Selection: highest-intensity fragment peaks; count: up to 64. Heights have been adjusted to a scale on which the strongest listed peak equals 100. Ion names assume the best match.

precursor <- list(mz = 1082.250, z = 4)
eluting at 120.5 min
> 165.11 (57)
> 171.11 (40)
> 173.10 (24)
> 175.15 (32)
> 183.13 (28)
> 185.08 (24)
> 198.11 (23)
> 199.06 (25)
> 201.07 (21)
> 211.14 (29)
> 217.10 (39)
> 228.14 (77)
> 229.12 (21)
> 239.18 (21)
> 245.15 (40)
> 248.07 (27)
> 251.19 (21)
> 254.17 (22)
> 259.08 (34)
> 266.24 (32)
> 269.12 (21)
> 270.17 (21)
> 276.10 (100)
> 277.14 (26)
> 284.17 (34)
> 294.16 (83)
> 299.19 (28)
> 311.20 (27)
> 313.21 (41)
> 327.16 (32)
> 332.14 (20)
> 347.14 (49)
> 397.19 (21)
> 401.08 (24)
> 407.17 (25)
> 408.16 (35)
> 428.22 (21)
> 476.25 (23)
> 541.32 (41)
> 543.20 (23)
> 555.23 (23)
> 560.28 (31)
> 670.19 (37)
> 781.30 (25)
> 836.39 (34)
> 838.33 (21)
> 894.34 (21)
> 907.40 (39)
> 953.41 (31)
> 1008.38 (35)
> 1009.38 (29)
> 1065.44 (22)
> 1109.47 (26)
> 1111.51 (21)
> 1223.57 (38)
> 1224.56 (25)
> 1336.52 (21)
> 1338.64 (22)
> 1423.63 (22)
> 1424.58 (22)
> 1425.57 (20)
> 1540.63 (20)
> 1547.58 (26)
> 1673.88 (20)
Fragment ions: y2 +HK at 284.17, y3 +L at 397.19, y3^2+ at 199.06, y4 +Y at 560.28, y7 +HQQ at 953.41, b2 +FQ at 276.10, b3 +A at 347.14, b18^2+ at 1008.38, y4-NH3 at 543.20, y18-H2O^2+ at 1111.51, b2-NH3 at 259.08, b4-NH3 at 401.08, a2 at 248.07, a9 at 907.40
Putative peptide: FQAAM[Oxidation]LAADDDRHITTEIANATPFYYAEDDHQQYLHK
Estimated confidence: 0.60
Next best: n/a
Observed mass: 4324.971 Da

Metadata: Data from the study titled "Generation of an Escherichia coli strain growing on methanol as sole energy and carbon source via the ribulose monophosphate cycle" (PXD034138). This one is from Escherichia coli. Recorded for this sample: material: cells. Protein digestion was performed with trypsin. What were the spectra measured on? Orbitrap Fusion Lumos. Fragment tolerance: 0.5 m/z.